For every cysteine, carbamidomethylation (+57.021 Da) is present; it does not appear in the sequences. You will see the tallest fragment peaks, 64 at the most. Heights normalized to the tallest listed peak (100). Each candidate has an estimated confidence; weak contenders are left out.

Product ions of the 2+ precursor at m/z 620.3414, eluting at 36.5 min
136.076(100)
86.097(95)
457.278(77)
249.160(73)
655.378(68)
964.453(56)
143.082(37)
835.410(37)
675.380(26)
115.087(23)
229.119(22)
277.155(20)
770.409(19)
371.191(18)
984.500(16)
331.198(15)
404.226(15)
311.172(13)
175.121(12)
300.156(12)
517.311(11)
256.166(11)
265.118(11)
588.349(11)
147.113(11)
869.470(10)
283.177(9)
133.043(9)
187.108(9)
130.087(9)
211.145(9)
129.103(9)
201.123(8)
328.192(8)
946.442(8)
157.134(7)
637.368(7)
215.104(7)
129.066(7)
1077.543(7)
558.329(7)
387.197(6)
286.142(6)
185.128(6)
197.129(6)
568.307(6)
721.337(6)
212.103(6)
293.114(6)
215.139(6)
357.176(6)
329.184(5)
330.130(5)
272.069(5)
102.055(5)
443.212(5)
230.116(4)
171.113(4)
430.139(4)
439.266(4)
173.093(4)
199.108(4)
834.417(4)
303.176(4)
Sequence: AALDVDPTPGGVK [firm]
Mass error: +14.2 ppm
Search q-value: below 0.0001
Protein match: Diphosphomevalonate decarboxylase (MVD, A0ABI7WEF3)
Precursor neutral mass: 1238.668 Da
Peak assignments:
| m/z | ion |
|---|---|
| 86.097 | imm L/I |
| 457.278 | y5+ |
| 655.378 | y7+ |
| 143.082 | b2+ |
| 115.087 | a2+ |
| 770.409 | y8+ |
| 371.191 | b4+ |
| 984.500 | y10+ |
| 311.172 | PGGV internal |
| 300.156 | ALD internal |
| 256.166 | b3+ |
| 147.113 | y1+ |
| 869.470 | y9+ |
| 130.087 | y1-NH3+ |
| 129.103 | y1-H2O+ |
| 328.192 | y7++ |
| 637.368 | y7-H2O+ |
| 558.329 | y6+ |
| 212.103 | PGG internal |
| 330.130 | DVD internal |
| 443.212 | LDVD internal |
Probable co-eluting peptide: YLECSALTQR, charge 2, m/z 620.80; its peaks: y1+ 175.121, b2+ 277.155, y2+ 303.176, y3+ 404.226, y4+ 517.311, y5+ 588.349, y6+ 675.380, y7+ 835.410, y8+ 964.453, y9+ 1077.543

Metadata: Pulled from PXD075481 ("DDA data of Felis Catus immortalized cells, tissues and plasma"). Organism of origin: Felis catus. For digestion, trypsin was used. Precursors were fragmented using HCD; instrument: Q Exactive HF.